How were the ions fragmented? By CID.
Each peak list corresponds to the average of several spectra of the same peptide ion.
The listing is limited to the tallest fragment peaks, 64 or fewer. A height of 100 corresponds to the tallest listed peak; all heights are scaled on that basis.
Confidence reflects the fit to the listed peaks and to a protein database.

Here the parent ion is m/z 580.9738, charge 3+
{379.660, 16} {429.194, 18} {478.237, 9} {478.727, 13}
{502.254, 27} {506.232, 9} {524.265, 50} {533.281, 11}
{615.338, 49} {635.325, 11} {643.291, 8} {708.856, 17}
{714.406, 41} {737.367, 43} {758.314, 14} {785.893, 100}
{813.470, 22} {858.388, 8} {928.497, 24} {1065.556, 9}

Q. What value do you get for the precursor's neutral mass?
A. That works out to 1739.900 Da: (m/z − 1.00728) × 3.

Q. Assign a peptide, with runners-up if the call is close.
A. AVPGFGFHDVVIETPR - 99%

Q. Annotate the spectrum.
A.
| m/z | ion |
|---|---|
| 502.254 | y4 |
| 615.338 | y5 |
| 714.406 | y6 |
| 813.470 | y7 |
| 928.497 | y8 |
| 1065.556 | y9 |
| 533.281 | y9^2 |
| 635.325 | y11^2 |
| 708.856 | y12^2 |
| 737.367 | y13^2 |
| 785.893 | y14^2 |
| 524.265 | y14^3 |
| 506.232 | int(PGFGF) |
| 643.291 | int(PGFGFH) |